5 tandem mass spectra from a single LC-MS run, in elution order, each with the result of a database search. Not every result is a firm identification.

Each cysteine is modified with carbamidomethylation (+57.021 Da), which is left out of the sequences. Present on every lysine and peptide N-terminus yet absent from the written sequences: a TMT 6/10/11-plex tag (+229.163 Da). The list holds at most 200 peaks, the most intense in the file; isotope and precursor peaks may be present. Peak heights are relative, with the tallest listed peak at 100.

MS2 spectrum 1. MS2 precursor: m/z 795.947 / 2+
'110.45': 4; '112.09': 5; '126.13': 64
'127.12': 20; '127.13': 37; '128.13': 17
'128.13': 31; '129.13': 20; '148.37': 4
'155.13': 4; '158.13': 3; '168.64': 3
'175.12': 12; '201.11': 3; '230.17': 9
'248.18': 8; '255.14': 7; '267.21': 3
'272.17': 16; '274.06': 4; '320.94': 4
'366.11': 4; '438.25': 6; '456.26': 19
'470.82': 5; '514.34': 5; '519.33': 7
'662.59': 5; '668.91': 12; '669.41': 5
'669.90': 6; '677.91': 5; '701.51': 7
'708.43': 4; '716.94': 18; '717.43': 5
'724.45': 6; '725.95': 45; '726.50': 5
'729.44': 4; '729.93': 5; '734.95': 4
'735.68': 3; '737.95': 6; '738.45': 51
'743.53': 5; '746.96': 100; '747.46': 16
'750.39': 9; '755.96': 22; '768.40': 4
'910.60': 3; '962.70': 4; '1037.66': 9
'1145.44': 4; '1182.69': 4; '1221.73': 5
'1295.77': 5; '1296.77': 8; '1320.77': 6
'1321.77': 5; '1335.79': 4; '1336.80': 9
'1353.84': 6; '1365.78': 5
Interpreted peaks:
m/z 175.12: y1 +R
m/z 272.17: y2 +P
m/z 456.26: y4 +PS
m/z 743.53: b2 +KR
m/z 255.14: y2-NH3
m/z 438.25: y4-H2O
m/z 750.39: y7-H3PO4
m/z 726.50: b2-NH3
m/z 1037.66: b5-H3PO4
m/z 519.33: b5-H3PO4 2+
m/z 1221.73: b7-H3PO4
m/z 746.96: precursor-H3PO4 2+
m/z 112.09: immonium R-NH3
m/z 230.17: intact tag
m/z 126.13: tag reporter
m/z 127.12: tag reporter
m/z 127.13: tag reporter
m/z 128.13: tag reporter
m/z 128.13: tag reporter
m/z 129.13: tag reporter
m/z 747.46: precursor-H3PO4 2+ M+1
Match: KRPQS[Phospho]PSPR
Certainty: secure
Calculated monoisotopic mass: 1589.8809 Da; Cleavages seen: 4 of 8; Source protein: Protein SCAF11 (SCAF11, Q99590); Neutral mass: 1589.879 Da

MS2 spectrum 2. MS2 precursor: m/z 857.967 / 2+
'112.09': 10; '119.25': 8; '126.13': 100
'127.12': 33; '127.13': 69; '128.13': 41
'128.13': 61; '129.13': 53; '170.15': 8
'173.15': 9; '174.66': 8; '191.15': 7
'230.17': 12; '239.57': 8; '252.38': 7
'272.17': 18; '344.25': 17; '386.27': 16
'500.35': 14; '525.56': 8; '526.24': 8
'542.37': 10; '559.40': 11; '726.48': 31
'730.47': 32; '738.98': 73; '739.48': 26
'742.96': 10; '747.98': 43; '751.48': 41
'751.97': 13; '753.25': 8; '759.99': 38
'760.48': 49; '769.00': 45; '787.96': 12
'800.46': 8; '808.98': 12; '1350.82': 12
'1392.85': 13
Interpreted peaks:
m/z 272.17: y2 +PR
m/z 726.48: y4 +PK
m/z 386.27: b1 +R
m/z 542.37: b2 +R
m/z 808.98: precursor-H3PO4 2+
m/z 112.09: immonium R-NH3
m/z 230.17: intact tag
m/z 126.13: tag reporter
m/z 127.12: tag reporter
m/z 127.13: tag reporter
m/z 128.13: tag reporter
m/z 128.13: tag reporter
m/z 129.13: tag reporter
Match: RRS[Phospho]LS[Phospho]PKPR
Certainty: probable
Calculated monoisotopic mass: 1713.9210 Da; Cleavages seen: 4 of 8; Source protein: Serine/threonine-protein kinase PRP4 homolog (PRP4K, Q13523); Neutral mass: 1713.919 Da

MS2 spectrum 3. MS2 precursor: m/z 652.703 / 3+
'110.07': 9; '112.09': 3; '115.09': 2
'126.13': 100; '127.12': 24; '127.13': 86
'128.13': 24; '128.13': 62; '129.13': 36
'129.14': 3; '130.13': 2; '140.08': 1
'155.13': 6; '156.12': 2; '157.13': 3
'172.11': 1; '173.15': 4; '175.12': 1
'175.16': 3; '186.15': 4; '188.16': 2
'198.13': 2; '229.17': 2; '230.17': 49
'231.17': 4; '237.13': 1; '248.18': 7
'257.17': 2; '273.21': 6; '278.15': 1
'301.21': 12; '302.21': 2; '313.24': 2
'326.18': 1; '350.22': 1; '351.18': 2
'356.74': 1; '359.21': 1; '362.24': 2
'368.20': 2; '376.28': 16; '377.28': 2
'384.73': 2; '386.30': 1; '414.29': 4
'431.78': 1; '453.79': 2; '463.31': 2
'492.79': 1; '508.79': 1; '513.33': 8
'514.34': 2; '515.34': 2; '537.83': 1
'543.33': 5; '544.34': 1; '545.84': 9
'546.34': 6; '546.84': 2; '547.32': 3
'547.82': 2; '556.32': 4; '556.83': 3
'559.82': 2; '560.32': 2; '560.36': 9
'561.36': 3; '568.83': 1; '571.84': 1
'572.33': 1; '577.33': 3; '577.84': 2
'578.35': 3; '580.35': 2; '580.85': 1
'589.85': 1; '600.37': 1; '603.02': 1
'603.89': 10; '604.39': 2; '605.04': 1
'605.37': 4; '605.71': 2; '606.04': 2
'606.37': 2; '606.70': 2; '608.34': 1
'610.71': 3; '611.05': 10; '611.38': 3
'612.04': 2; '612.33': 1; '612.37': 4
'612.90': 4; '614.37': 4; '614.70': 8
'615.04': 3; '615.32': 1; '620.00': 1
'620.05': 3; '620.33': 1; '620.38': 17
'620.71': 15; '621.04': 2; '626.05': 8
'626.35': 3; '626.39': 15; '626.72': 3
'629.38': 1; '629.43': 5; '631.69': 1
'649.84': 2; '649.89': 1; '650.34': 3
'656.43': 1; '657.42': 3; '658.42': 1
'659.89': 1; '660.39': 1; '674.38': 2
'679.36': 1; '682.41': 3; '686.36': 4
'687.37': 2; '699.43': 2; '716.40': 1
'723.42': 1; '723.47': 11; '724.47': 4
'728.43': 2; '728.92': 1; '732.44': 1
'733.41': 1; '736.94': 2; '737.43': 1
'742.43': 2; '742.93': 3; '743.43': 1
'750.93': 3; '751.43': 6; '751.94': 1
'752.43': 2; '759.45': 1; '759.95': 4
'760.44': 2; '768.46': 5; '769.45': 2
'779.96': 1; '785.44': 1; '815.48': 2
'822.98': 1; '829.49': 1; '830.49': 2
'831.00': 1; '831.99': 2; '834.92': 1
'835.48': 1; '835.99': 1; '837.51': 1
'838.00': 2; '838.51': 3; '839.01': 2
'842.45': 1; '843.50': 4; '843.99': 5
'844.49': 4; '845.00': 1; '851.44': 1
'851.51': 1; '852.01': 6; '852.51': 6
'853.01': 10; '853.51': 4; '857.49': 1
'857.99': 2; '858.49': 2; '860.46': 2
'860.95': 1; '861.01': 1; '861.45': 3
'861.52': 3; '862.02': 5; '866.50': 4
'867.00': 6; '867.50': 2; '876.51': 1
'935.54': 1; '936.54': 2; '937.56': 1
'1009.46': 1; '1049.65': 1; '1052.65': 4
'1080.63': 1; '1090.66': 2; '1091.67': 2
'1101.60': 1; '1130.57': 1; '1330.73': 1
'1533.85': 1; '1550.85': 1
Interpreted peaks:
m/z 376.28: y1 +K
m/z 513.33: y2 +H
m/z 257.17: y2 2+
m/z 723.47: y4 +PI
m/z 362.24: y4 2+
m/z 1090.66: y8
m/z 545.84: y8 2+
m/z 301.21: b1 +A
m/z 414.29: b2 +I
m/z 543.33: b3 +E
m/z 699.43: b4 +R
m/z 350.22: b4 2+
m/z 431.78: y5-NH3 2+
m/z 580.35: y9-H3PO4 2+
m/z 682.41: b4-NH3
m/z 768.46: b5-H3PO4
m/z 384.73: b5-H3PO4 2+
m/z 273.21: a1
m/z 386.30: a2
m/z 620.05: precursor-H3PO4 3+
m/z 368.20: internal-PGGR
m/z 110.07: immonium H
m/z 112.09: immonium R-NH3
m/z 230.17: intact tag
m/z 126.13: tag reporter
m/z 127.12: tag reporter
m/z 127.13: tag reporter
m/z 128.13: tag reporter
m/z 128.13: tag reporter
m/z 129.13: tag reporter
m/z 129.14: tag reporter
m/z 130.13: tag reporter
m/z 231.17: intact tag M+1
m/z 302.21: b1 M+1
m/z 377.28: y1 M+1
m/z 514.34: y2 M+1
m/z 544.34: b3 M+1
m/z 546.34: y8 2+ M+1
m/z 546.84: y8 2+ M+2
m/z 580.85: y9-H3PO4 2+ M+1
m/z 724.47: y4 M+1
m/z 1091.67: y8 M+1
Match: AIERS[Phospho]PGGRPIHK
Certainty: secure
Calculated monoisotopic mass: 1955.0872 Da; Cleavages seen: 8 of 12; Source protein: Mitochondrial fission regulator 2 (MTFR2, Q6P444); Neutral mass: 1955.087 Da

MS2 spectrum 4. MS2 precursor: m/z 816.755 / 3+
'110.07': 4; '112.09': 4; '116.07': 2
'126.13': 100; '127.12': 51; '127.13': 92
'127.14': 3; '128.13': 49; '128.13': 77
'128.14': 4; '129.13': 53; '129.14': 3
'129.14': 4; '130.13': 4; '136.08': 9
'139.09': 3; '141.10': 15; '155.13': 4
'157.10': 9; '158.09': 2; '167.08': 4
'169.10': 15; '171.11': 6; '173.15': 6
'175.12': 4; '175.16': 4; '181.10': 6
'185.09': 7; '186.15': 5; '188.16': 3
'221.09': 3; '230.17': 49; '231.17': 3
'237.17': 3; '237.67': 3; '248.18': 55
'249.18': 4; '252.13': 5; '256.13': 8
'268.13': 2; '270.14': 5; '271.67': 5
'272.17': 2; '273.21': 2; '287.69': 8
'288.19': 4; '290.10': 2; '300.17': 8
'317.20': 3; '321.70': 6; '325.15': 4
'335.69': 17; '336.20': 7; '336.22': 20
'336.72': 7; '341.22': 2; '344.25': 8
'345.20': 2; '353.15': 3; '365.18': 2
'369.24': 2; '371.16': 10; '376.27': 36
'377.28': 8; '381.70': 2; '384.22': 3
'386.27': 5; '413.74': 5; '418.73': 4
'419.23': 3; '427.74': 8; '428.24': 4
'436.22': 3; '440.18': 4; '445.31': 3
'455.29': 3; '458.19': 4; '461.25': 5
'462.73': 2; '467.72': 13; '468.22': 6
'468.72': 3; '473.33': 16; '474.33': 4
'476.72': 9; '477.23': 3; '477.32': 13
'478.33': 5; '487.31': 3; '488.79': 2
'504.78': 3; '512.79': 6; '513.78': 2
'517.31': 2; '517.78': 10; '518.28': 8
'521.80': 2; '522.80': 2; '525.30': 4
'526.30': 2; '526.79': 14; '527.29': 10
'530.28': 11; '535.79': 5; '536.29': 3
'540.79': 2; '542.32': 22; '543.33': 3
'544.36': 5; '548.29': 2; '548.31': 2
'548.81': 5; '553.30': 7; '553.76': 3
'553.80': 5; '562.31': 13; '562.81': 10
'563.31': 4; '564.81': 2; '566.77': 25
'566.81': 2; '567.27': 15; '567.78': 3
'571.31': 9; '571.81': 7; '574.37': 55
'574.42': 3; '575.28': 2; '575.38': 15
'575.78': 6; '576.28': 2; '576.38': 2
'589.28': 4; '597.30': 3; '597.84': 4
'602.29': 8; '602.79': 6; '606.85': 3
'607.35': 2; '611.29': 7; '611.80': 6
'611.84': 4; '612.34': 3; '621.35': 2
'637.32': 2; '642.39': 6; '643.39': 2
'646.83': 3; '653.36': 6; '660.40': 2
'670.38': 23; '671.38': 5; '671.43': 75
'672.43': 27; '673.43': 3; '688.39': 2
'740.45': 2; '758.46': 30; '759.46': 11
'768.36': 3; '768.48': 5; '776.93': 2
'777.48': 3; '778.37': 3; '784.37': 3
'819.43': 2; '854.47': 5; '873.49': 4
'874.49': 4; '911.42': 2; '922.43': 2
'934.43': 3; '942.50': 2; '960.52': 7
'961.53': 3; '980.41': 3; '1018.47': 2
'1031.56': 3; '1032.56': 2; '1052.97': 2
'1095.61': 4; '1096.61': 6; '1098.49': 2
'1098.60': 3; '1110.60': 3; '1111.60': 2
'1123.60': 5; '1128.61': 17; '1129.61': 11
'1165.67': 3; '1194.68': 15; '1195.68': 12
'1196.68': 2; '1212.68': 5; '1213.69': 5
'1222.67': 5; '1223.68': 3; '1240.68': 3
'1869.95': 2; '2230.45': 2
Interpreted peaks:
m/z 376.27: y1 +K
m/z 477.32: y2 +T
m/z 574.37: y3 +P
m/z 287.69: y3 2+
m/z 671.43: y4 +P
m/z 336.22: y4 2+
m/z 758.46: y5 +S
m/z 873.49: y6 +D
m/z 960.52: y7 +S
m/z 1031.56: y8 +A
m/z 1128.61: y9 +P
m/z 564.81: y9 2+
m/z 386.27: b1 +R
m/z 768.36: b4 +S[Phospho]SQ
m/z 476.72: b6 2+ +PS
m/z 575.78: b8 2+ +PT
m/z 611.29: b9 2+ +A
m/z 740.45: y5-H2O
m/z 942.50: y7-H2O
m/z 1110.60: y9-H2O
m/z 455.29: b2-H3PO4
m/z 542.32: b3-H3PO4
m/z 271.67: b3-H3PO4 2+
m/z 670.38: b4-H3PO4
m/z 335.69: b4-H3PO4 2+
m/z 384.22: b5-H3PO4 2+
m/z 854.47: b6-H3PO4
m/z 934.43: b6-H2O
m/z 427.74: b6-H3PO4 2+
m/z 467.72: b6-H2O 2+
m/z 526.79: b8-H3PO4 2+
m/z 566.77: b8-H2O 2+
m/z 1123.60: b9-H3PO4
m/z 562.31: b9-H3PO4 2+
m/z 602.29: b9-H2O 2+
m/z 1222.67: b10-H3PO4
m/z 611.84: b10-H3PO4 2+
m/z 141.10: internal-PA-CO
m/z 157.10: internal-PS-CO
m/z 167.08: internal-PS-H2O
m/z 169.10: internal-PA
m/z 171.11: internal-AV
m/z 185.09: internal-PS
m/z 252.13: internal-PTA-H2O
m/z 256.13: internal-PAS
m/z 270.14: internal-PTA
m/z 290.10: internal-SDS
m/z 371.16: internal-PASD
m/z 458.19: internal-PASDS
m/z 553.30: internal-PSPTAV
m/z 112.09: immonium R-NH3
m/z 230.17: intact tag
m/z 126.13: tag reporter
m/z 127.12: tag reporter
m/z 127.13: tag reporter
m/z 127.14: tag reporter
m/z 128.13: tag reporter
m/z 128.13: tag reporter
m/z 128.14: tag reporter
m/z 129.13: tag reporter
m/z 129.14: tag reporter
m/z 129.14: tag reporter
m/z 130.13: tag reporter
m/z 231.17: intact tag M+1
m/z 272.17: b3-H3PO4 2+ M+1
m/z 288.19: y3 2+ M+1
m/z 336.20: b4-H3PO4 2+ M+1
m/z 336.72: y4 2+ M+1
m/z 377.28: y1 M+1
m/z 428.24: b6-H3PO4 2+ M+1
m/z 468.22: b6-H2O 2+ M+1
m/z 468.72: b6-H2O 2+ M+2
m/z 477.23: b6 2+ M+1
m/z 478.33: y2 M+1
m/z 527.29: b8-H3PO4 2+ M+1
m/z 543.33: b3-H3PO4 M+1
m/z 562.81: b9-H3PO4 2+ M+1
m/z 563.31: b9-H3PO4 2+ M+2
m/z 567.27: b8-H2O 2+ M+1
m/z 567.78: b8-H2O 2+ M+2
m/z 575.38: y3 M+1
m/z 576.28: b8 2+ M+1
m/z 576.38: y3 M+2
m/z 602.79: b9-H2O 2+ M+1
m/z 611.80: b9 2+ M+1
m/z 612.34: b10-H3PO4 2+ M+1
m/z 671.38: b4-H3PO4 M+1
m/z 672.43: y4 M+1
m/z 673.43: y4 M+2
m/z 759.46: y5 M+1
m/z 874.49: y6 M+1
m/z 961.53: y7 M+1
m/z 1032.56: y8 M+1
m/z 1111.60: y9-H2O M+1
m/z 1129.61: y9 M+1
Match: RS[Phospho]SQPSPTAVPASDSPPTK
Certainty: favoured
Not ruled out: RSS[Phospho]QPSPTAVPASDSPPTK - outside chance
The doubt is over which residue is modified.
Source protein: MAP7 domain-containing protein 1 (MAP7D1, Q3KQU3); Neutral mass: 2447.243 Da

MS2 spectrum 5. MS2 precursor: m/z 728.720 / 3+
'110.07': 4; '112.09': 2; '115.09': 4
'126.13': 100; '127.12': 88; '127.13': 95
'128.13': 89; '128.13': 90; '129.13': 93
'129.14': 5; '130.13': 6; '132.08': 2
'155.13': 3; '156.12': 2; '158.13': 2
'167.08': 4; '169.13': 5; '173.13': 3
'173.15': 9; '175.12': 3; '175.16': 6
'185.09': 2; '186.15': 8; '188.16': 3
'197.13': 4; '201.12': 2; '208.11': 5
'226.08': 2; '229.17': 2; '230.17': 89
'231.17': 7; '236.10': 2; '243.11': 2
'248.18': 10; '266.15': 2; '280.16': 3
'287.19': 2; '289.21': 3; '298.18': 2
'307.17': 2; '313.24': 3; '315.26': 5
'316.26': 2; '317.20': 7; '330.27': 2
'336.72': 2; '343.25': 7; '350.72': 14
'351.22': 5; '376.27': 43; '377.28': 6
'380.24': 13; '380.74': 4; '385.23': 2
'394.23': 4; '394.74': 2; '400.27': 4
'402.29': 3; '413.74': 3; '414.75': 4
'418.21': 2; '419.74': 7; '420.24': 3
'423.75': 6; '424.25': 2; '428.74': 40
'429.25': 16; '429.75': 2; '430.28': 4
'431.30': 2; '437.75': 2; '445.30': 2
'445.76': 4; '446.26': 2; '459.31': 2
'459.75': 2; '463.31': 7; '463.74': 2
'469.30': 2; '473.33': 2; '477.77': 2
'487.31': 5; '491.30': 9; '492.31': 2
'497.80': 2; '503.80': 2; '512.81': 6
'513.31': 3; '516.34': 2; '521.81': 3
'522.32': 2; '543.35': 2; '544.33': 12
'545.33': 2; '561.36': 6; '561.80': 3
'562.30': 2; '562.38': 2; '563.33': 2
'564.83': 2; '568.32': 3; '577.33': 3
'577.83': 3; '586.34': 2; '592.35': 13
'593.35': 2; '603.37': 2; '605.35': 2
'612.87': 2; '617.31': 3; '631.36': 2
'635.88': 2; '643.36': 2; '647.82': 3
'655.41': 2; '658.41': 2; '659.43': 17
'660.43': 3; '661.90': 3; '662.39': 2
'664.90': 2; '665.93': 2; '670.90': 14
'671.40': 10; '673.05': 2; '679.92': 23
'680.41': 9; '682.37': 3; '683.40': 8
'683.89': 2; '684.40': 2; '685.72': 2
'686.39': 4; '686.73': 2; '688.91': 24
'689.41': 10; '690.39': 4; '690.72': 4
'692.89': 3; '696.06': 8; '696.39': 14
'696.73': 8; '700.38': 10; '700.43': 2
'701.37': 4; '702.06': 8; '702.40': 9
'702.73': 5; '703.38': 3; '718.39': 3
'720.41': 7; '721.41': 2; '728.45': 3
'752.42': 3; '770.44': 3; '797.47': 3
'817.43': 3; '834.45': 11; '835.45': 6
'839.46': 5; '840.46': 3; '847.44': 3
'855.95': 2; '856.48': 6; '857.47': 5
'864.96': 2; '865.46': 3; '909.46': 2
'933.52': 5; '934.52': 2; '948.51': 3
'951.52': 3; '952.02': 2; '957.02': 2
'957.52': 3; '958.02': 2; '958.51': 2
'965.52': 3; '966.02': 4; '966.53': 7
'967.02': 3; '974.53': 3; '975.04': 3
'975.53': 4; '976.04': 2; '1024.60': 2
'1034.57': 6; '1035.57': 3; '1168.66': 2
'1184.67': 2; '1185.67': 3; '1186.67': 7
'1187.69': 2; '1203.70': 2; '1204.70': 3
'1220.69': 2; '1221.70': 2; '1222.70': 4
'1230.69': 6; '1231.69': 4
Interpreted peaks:
m/z 376.27: y1 +K
m/z 491.30: y2 +D
m/z 592.35: y3 +T
m/z 720.41: y4 +Q
m/z 834.45: y5 +N
m/z 933.52: y6 +V
m/z 1034.57: y7 +T
m/z 1230.69: y9 +PV
m/z 343.25: b1 +I
m/z 400.27: b2 +G
m/z 487.31: b3 +S
m/z 544.33: b4 +G
m/z 700.43: b5 +R
m/z 350.72: b5 2+
m/z 394.23: b6 2+ +S
m/z 702.40: y4-H2O
m/z 703.38: y4-NH3
m/z 817.43: y5-NH3
m/z 469.30: b3-H2O
m/z 683.40: b5-NH3
m/z 770.44: b6-NH3
m/z 385.23: b6-H2O 2+
m/z 856.48: b7-H3PO4
m/z 428.74: b7-H3PO4 2+
m/z 577.33: b10-H3PO4 2+
m/z 617.31: b10-H2O 2+
m/z 683.89: b12-H3PO4 2+
m/z 855.95: b15-H3PO4 2+
m/z 315.26: a1
m/z 459.31: a3
m/z 516.34: a4
m/z 696.06: precursor-H3PO4 3+
m/z 280.16: internal-PVT-H2O
m/z 298.18: internal-PVT
m/z 112.09: immonium R-NH3
m/z 230.17: intact tag
m/z 126.13: tag reporter
m/z 127.12: tag reporter
m/z 127.13: tag reporter
m/z 128.13: tag reporter
m/z 128.13: tag reporter
m/z 129.13: tag reporter
m/z 129.14: tag reporter
m/z 130.13: tag reporter
m/z 231.17: intact tag M+1
m/z 316.26: a1 M+1
m/z 351.22: b5 2+ M+1
m/z 377.28: y1 M+1
m/z 394.74: b6 2+ M+1
m/z 429.25: b7-H3PO4 2+ M+1
m/z 429.75: b7-H3PO4 2+ M+2
m/z 492.31: y2 M+1
m/z 545.33: b4 M+1
m/z 577.83: b10-H3PO4 2+ M+1
m/z 593.35: y3 M+1
m/z 684.40: b5-NH3 M+1
m/z 696.39: precursor-H3PO4 3+ M+1
m/z 696.73: precursor-H3PO4 3+ M+2
m/z 721.41: y4 M+1
m/z 835.45: y5 M+1
m/z 934.52: y6 M+1
m/z 1035.57: y7 M+1
m/z 1231.69: y9 M+1
Match: IGSGRSS[Phospho]PVTVNQTDK
Certainty: secure
Calculated monoisotopic mass: 2183.1353 Da; Cleavages seen: 14 of 15; Source protein: Neuron navigator 3 (NAV3, Q8IVL0); Neutral mass: 2183.138 Da

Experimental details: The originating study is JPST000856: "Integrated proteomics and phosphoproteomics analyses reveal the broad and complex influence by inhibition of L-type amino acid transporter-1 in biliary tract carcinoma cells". Source species: Homo sapiens. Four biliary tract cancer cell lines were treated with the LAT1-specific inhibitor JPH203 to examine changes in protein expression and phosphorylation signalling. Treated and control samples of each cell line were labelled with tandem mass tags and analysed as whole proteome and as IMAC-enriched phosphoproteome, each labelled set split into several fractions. The sample: strain: HuCCT1; material: biliary tract cancer cells; extract: IMAC phosphopeptide enrichment. Enzyme: trypsin. Instrument of acquisition: Q Exactive.